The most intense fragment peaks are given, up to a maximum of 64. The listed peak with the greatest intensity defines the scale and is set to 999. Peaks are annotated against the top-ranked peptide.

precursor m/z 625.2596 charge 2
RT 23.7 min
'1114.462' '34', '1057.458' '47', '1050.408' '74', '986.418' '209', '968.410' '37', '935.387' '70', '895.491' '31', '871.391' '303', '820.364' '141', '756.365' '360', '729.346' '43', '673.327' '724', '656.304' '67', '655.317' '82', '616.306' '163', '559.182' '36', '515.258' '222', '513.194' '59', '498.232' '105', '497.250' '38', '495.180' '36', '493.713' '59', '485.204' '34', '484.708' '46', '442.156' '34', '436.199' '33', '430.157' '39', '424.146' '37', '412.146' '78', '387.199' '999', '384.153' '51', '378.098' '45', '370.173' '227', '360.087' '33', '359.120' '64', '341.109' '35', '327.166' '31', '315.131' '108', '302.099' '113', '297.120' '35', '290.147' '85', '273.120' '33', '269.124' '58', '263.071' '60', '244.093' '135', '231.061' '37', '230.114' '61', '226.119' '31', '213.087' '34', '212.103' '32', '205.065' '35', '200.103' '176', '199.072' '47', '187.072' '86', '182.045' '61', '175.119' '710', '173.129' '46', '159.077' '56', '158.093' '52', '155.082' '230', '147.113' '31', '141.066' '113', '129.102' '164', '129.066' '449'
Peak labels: 175.119 y1 | 290.147 y2 | 387.199 y3 | 515.258 y4 | 616.306 y5 | 673.327 y6 | 820.364 y7 | 935.387 y8 | 1050.408 y9 | 129.066 b2 | 200.103 b3 | 315.131 b4 | 430.157 b5 | 158.093 y1-NH3 | 273.120 y2-NH3 | 370.173 y3-NH3 | 497.250 y4-H2O | 498.232 y4-NH3 | 655.317 y6-H2O | 656.304 y6-NH3 | 756.365 y7-CH4SO | 871.391 y8-CH4SO | 986.418 y9-CH4SO | 1057.458 y10-CH4SO | 297.120 b4-H2O | 412.146 b5-H2O | 513.194 b6-CH4SO | 559.182 b6-H2O | 141.066 internal GT-H2O | 159.077 internal GT | 187.072 internal AD | 205.065 internal M[Oxidation]G | 212.103 internal TQ-H2O | 213.087 internal PD | 226.119 internal QP | 230.114 internal TQ | 231.061 internal DD | 244.093 internal GAD | 263.071 internal DM[Oxidation] | 302.099 internal ADD | 327.166 internal TQP | 359.120 internal GADD | 378.098 internal DDM[Oxidation]
Candidate: AGADDM[Oxidation]GTQPDR (near certain, 99%)
Modifications: oxidation on M6 | Elemental formula: C47H76N16O22S | Precursor error: +0.5 ppm | Matched intensity: 85% | Bonds covered: 10 of 11 | From protein: Surface antigen, putative (TDE_2735, Q73J41) | Location: 444-455 | Taxon: Treponema denticola | Measured neutral mass: 1248.505 Da | Residues whose order the peaks leave open: A1-G2

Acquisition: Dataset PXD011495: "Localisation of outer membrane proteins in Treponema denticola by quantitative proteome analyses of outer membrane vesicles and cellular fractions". Species of origin: Treponema denticola ATCC 35405. Recorded for this sample: strain: ATCC 35405. Enzymatic digestion was performed using trypsin. Instrument = Q Exactive.